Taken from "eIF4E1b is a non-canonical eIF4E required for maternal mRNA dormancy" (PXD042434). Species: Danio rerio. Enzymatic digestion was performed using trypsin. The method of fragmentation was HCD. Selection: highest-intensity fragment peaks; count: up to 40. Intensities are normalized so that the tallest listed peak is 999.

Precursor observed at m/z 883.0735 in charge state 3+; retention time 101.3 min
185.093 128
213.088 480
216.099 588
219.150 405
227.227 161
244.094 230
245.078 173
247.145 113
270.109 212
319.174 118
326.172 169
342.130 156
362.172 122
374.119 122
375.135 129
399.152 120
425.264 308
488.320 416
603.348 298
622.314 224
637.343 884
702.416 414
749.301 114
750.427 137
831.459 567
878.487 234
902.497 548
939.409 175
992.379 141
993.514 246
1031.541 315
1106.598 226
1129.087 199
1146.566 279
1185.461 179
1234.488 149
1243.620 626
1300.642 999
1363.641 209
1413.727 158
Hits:
* FVDEEEGGENQLGPDEAEVDSLIR (very high, 99%)
Theoretical neutral mass: 2646.1933 Da
Backbone bonds with an ion: 14 of 23
Measured neutral mass: 2646.199 Da
Annotated peaks: 488.320 y4; 603.348 y5; 702.416 y6; 831.459 y7; 902.497 y8; 1031.541 y9; 1146.566 y10; 1243.620 y11; 622.314 y11++; 1300.642 y12; 1413.727 y13; 247.145 b2; 362.172 b3; 749.301 b6; 992.379 b9; 1234.488 b11; 219.150 a2; 185.093 internal-PD-CO; 213.088 internal-PD; 244.094 internal-EN; 245.078 internal-DE; 270.109 internal-GPD; 342.130 internal-PDE; 374.119 internal-DEE; 399.152 internal-GPDE
Looks chimeric with: SQMQDFFPGM[+15.9949]SPATGFHGGPQTVLDQIPDLHR (4+), giving 216.099 b2; 425.264 y3; 637.343 y5; 750.427 y6; 878.487 y7; 993.514 y8; 1106.598 y9